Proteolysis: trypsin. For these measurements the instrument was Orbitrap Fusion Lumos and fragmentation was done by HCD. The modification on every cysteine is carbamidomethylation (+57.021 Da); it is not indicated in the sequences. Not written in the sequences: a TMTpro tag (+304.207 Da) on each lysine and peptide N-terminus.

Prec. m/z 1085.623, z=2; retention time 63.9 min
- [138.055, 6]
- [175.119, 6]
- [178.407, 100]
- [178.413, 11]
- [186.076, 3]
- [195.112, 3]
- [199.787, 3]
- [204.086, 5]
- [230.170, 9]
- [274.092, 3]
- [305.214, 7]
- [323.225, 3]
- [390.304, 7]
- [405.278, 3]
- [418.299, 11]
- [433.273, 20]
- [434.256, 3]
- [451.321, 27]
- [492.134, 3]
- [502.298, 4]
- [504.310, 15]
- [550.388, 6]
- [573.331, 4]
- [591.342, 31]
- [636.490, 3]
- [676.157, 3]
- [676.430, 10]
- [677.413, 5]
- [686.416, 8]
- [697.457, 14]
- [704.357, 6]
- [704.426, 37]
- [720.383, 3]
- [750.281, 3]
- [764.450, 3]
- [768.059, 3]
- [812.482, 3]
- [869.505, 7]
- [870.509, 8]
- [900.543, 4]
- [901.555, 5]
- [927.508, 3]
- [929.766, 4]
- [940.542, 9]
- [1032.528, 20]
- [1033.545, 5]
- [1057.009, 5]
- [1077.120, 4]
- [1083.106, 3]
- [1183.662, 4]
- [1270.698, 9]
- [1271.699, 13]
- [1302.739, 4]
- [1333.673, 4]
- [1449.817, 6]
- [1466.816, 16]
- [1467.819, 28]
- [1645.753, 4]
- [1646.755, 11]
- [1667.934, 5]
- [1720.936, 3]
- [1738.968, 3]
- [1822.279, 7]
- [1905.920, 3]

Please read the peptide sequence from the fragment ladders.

Taking the precursor at m/z 1085.623 with its charge of 2+, we get a neutral mass of 2169.231 Da.

y series (read from the C-terminus; start 19.018, water plus a proton):
y1 451.321: +432.303 = K(+304.21)
y2 550.388: +99.067 = V
y3 697.457: +147.069 = F
y4 812.482: +115.025 = D
y5 869.505: +57.023 = G
y6 940.542: +71.037 = A
y? 1183.662: +243.120 = a gap that fits G + W, or R + S (order open)
y? 1270.698: +87.036 = S
y? 1466.816: +196.118 = a gap that fits P + V (order open)
MH+ - last y ion: 703.42 = a gap of unknown composition

b ions, from the N-terminus, starting at a proton (1.007):
b1 433.273: +432.266 = Q with the terminal +304.21
b2 504.310: +71.037 = A
b3 591.342: +87.032 = S
b4 704.426: +113.084 = L/I
b6 900.543: +196.117 = a gap that fits P + V (order open)

The steps fix QASL{196.117}S{243.120}AGDFVK, where a mass stands for residues that they leave open. I and L are not distinguished.

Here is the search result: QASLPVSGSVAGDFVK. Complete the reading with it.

- PV: calculated 196.121, observed 196.117
- GSV: calculated 243.122, observed 243.120
The whole peptide comes to 2169.229 Da, against 2169.231 measured.

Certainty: 0.99
Assigned peaks:
  305.214 cleaved tag
  405.278 a1
  433.273 b1
  451.321 y1
  504.310 b2
  550.388 y2
  573.331 b3-H2O
  591.342 b3
  676.430 a4
  686.416 b4-H2O
  697.457 y3
  704.426 b4
  812.482 y4
  869.505 y5
  900.543 b6
  940.542 y6
  1183.662 y9
  1270.698 y10
  1271.699 y10 M+1
  1466.816 y12
  1467.819 y12 M+1
  1720.936 y15-NH3